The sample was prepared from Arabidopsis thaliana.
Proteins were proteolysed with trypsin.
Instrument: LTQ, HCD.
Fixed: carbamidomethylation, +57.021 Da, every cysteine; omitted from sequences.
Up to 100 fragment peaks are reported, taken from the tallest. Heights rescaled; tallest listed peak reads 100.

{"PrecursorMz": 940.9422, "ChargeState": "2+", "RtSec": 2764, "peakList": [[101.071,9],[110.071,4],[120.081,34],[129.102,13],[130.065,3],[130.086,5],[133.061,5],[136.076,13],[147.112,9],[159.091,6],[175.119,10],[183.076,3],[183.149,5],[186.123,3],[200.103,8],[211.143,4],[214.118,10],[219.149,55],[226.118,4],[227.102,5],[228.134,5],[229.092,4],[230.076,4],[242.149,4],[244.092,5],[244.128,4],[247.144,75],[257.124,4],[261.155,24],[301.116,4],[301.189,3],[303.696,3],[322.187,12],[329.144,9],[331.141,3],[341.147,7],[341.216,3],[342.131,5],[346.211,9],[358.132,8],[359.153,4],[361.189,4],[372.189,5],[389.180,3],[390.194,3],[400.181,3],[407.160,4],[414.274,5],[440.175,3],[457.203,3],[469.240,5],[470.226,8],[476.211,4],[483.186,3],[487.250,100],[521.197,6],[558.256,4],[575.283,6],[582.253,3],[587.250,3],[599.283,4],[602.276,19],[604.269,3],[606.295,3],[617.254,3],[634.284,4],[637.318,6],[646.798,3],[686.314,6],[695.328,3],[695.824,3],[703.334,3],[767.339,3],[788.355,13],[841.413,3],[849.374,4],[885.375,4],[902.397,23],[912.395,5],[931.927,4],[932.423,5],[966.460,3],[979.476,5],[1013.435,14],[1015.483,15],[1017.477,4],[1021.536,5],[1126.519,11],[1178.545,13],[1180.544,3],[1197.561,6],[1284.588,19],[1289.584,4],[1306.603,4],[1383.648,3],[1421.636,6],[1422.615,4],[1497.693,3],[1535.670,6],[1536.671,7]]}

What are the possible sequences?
{"VFVNDQYLNWDPENK": "99%"}

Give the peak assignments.
immonium Q at 101.07; immonium F at 120.08; y1-H2O+ at 129.10; y1-NH3+ at 130.09; immonium Y at 136.08; y1+ at 147.11; immonium W at 159.09; int VN-CO at 186.12; int VN at 214.12; a2+ at 219.15; int PE at 227.10; int LN at 228.13; int ND at 230.08; int DQ at 244.09; y2-NH3+ at 244.13; b2+ at 247.14; y2+ at 261.16; int VND at 329.14; int PEN at 341.15; int DPE at 342.13; b3+ at 346.21; int FVN at 361.19; y3-H2O+ at 372.19; y3+ at 390.19; int VNDQ at 457.20; y4-H2O+ at 469.24; y4-NH3+ at 470.23; int FVND at 476.21; y4+ at 487.25; int NDQY at 521.20; b5-NH3+ at 558.26; b5+ at 575.28; y5+ at 602.28; b6-NH3+ at 686.31; b6+ at 703.33; y6+ at 788.36; b7-NH3+ at 849.37; y7-NH3+ at 885.38; y7+ at 902.40; p-NH3++ at 932.42; y8+ at 1015.48; y9+ at 1178.55; y10-NH3+ at 1289.58; y10+ at 1306.60; y11+ at 1421.64; y12+ at 1535.67; y12+ 13C at 1536.67

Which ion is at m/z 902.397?
The peak at m/z 902.397 comes from y7+, that is, the last 7 residues (NWDPENK), charge 1+.

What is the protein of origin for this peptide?
Phosphoenolpyruvate carboxykinase (ATP) 2 (PCK2, B5X574), residues 238 to 252.

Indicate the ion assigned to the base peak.
What appears at m/z 487.250 is y4+, namely the last 4 residues (PENK), charge 1+.